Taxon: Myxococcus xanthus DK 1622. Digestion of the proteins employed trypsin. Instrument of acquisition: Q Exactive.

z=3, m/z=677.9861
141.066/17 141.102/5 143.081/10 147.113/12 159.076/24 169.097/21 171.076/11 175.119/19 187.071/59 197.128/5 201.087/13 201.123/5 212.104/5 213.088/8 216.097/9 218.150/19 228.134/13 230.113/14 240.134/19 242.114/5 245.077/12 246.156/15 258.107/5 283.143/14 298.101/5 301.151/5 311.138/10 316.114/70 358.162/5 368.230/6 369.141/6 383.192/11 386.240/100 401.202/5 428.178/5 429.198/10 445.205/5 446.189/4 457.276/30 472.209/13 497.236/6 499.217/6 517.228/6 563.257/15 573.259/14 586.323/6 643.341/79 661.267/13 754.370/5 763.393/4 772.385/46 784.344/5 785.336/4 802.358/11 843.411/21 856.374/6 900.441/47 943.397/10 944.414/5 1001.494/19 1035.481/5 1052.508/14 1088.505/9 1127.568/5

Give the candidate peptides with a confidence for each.
* ADEINTSAAASTGAEGEAPAAK, 99%

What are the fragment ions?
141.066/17[none] 141.102/5[int. AP-CO] 143.081/10[int. AA] 147.113/12[y1] 159.076/24[a2] 169.097/21[int. AP] 171.076/11[none] 175.119/19[none] 187.071/59[b2] 197.128/5[none] 201.087/13[int. AE] 201.123/5[y2-NH3] 212.104/5[int. SAA-H2O] 213.088/8[none] 216.097/9[int. NT] 218.150/19[y2] 228.134/13[int. IN] 230.113/14[int. SAA] 240.134/19[int. APA] 242.114/5[none] 245.077/12[int. DE] 246.156/15[none] 258.107/5[int. GAE] 283.143/14[none] 298.101/5[b3-H2O] 301.151/5[int. SAAA] 311.138/10[none] 316.114/70[b3] 358.162/5[int. DEI] 368.230/6[y4-H2O] 369.141/6[none] 383.192/11[none] 386.240/100[y4] 401.202/5[a4] 428.178/5[none] 429.198/10[b4] 445.205/5[none] 446.189/4[none] 457.276/30[y5] 472.209/13[none] 497.236/6[none] 499.217/6[none] 517.228/6[none] 563.257/15[none] 573.259/14[none] 586.323/6[y6] 643.341/79[y7] 661.267/13[none] 754.370/5[y8-H2O] 763.393/4[none] 772.385/46[y8] 784.344/5[b8-H2O] 785.336/4[b8-NH3] 802.358/11[b8] 843.411/21[none] 856.374/6[b9-NH3] 900.441/47[y10] 943.397/10[none] 944.414/5[none] 1001.494/19[y11] 1035.481/5[none] 1052.508/14[none] 1088.505/9[none] 1127.568/5[none]